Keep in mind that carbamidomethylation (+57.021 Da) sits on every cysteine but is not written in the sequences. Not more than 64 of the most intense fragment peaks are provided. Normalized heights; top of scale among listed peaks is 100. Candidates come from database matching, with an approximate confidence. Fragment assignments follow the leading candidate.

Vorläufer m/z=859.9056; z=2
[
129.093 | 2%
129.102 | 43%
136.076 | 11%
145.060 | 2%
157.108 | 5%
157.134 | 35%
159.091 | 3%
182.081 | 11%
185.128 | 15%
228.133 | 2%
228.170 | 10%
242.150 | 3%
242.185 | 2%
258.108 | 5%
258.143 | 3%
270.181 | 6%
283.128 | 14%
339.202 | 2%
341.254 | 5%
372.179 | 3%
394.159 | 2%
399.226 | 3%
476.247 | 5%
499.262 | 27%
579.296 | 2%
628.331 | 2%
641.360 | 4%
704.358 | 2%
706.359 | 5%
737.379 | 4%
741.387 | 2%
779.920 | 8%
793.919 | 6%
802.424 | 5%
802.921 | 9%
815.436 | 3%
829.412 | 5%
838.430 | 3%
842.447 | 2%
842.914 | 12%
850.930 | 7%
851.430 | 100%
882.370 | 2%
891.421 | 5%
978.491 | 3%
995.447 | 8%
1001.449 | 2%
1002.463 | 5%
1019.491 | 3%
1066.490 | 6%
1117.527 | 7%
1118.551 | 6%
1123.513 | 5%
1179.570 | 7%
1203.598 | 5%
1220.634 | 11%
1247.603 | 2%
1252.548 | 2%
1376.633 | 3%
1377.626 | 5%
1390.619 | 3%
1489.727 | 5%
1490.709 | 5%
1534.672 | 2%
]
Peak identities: 136.076 immonium Y; 157.134 a2; 182.081 y1; 185.128 b2; 242.150 b3; 258.108 internal EGA; 258.143 internal IGS; 283.128 y2; 394.159 y3-H2O; 995.447 b11; 1066.490 b12; 1117.527 y10; 1179.570 b13; 1390.619 y13; 1534.672 y15
Potential peptides: {"AIGSGSEGAQHALQETY": "99%"}
PTMs: none; Formula: C72H111N21O28; Monoisotopic mass: 1717.7907 Da; Mass error: +3.4 ppm; Explained intensity: 26%; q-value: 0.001; Source protein: Proteasome subunit alpha type (NEMVEDRAFT_v1g168163, A7S9Y7); Position in protein: 169-185; Taxon: Nematostella vectensis; Residues whose order the peaks leave open: A1-I2, G5-E7, G8-H11, Q14-E15

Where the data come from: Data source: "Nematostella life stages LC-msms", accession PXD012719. This one is from Nematostella vectensis. Proteins were digested with trypsin. Fragmentation by HCD; spectra measured on Q Exactive.